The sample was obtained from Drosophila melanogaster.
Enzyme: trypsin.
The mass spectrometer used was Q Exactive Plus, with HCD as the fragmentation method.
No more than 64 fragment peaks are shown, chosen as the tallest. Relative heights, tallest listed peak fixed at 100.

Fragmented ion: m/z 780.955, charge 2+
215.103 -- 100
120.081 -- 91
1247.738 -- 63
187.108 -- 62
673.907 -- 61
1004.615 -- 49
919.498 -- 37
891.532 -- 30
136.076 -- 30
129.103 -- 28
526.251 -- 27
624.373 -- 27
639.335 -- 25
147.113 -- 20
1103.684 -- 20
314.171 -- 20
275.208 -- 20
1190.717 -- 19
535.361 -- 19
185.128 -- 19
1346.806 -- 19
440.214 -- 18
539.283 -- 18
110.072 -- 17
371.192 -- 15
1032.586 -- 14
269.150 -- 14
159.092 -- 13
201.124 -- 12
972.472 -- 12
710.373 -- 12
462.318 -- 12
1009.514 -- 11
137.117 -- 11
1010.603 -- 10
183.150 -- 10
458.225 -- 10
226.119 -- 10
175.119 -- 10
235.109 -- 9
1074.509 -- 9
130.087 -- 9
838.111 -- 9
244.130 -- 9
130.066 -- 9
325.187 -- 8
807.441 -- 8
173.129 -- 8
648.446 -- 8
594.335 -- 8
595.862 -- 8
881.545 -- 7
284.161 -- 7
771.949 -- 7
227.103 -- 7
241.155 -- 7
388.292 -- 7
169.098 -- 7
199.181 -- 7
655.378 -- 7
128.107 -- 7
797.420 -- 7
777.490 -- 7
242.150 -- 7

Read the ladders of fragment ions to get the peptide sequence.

The precursor ion at m/z 780.955 carries charge 2+, so its neutral mass is 1559.895 Da.

y series, read from the C-terminus, starting from water plus a proton (19.018):
y1 147.113: +128.095 = K
y2 275.208: +128.095 = K
y3 388.292: +113.084 = L/I
y4 535.361: +147.069 = F
y5 648.446: +113.085 = L/I
y6 777.490: +129.044 = E
y7 891.532: +114.042 = N
y8 1004.615: +113.083 = L/I
y9 1103.684: +99.069 = V
y10 1190.717: +87.033 = S
y11 1247.738: +57.021 = G
y12 1346.806: +99.068 = V
From the last y ion to the intact peptide (MH+): 214.10 = tentatively D + V, order unknown

With a proton (1.007) as the starting point, the b ladder from the N-terminus reads:
b2 215.103: +214.096 = tentatively D + V, order unknown
b3 314.171: +99.068 = V
b4 371.192: +57.021 = G
b5 458.225: +87.033 = S

These steps get as far as [gap 214.096]VGSVLNELFLKK, leaving the gaps open. I and L are not distinguished.

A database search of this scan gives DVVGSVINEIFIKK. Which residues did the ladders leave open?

- DV: calculated 214.095, observed 214.096
Calculated mass 1559.892 Da; observed 1559.895 Da.

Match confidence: secure
Labelled peaks: 215.103 [b2], 120.081 [imm. F], 1247.738 [y11], 187.108 [a2], 673.907 [y12 2+], 1004.615 [y8], 891.532 [y7], 129.103 [y1-H2O], 624.373 [y11 2+], 147.113 [y1], 1103.684 [y9], 314.171 [b3], 275.208 [y2], 1190.717 [y10], 535.361 [y4], 1346.806 [y12], 440.214 [b5-H2O], 539.283 [b6-H2O], 371.192 [b4], 1009.514 [b10-NH3], 458.225 [b5], 226.119 [internal VGS-H2O], 130.087 [y1-NH3], 244.130 [internal VGS], 648.446 [y5], 595.862 [y10 2+], 771.949 [precursor-H2O 2+], 388.292 [y3], 777.490 [y6]